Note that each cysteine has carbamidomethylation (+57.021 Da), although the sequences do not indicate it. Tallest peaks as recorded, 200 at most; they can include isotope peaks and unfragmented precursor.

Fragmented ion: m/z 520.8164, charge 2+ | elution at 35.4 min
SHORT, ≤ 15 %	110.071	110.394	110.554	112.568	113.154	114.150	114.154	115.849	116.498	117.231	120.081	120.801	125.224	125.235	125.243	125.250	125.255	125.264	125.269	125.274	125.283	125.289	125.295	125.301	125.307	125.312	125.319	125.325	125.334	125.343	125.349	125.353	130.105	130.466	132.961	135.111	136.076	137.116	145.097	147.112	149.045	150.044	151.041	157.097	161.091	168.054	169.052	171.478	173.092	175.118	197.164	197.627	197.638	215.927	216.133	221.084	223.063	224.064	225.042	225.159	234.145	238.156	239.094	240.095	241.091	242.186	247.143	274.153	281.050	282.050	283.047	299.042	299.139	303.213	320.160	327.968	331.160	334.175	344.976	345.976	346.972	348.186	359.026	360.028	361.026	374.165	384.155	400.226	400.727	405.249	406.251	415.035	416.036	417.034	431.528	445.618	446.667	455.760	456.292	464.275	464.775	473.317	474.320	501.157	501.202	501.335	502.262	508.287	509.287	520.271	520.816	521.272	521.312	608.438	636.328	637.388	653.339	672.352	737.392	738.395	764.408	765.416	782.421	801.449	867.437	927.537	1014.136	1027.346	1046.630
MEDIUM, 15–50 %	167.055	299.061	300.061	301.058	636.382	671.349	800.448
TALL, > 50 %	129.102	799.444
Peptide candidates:
#1 LKYYGLRK	99%
Modifications: none
Chemical formula: C50H81N13O11
Theoretical neutral mass: 1039.6179 Da
Bonds covered: 6 of 7
Source protein: DNA topoisomerase 2-alpha (TOP2A, P11388)
Protein positions: 1027-1034
Organism: Homo sapiens
Stretches of unproven order: G5-L6
Annotation: [(129.102, "y_1-18"), (130.105, "y_1-18 iso1"), (136.076, "immonium Y"), (147.112, "y_1"), (225.159, "b_2-17"), (242.186, "b_2"), (303.213, "y_2"), (334.175, "int(YGL)"), (384.155, "int(YYG)"), (400.226, "y_6^2"), (400.727, "y_6^2 iso1"), (405.249, "b_3"), (406.251, "b_3 iso1"), (455.760, "y_7-17^2"), (456.292, "y_4-17"), (464.275, "y_7^2"), (464.775, "y_7^2 iso1"), (473.317, "y_4"), (474.320, "y_4 iso1"), (520.816, "precursor^2"), (636.382, "y_5"), (637.388, "y_5 iso1"), (782.421, "y_6-17"), (799.444, "y_6"), (800.448, "y_6 iso1"), (801.449, "y_6 iso2"), (927.537, "y_7")]

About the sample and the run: The sample was taken from Homo sapiens. Sample conditions: material: Burkitt lymphoma cells; extract: phosphotyrosine enrichment; method: Q Exactive LC-MS/MS. The peptides result from digestion with trypsin. MS2 fragmentation method: HCD.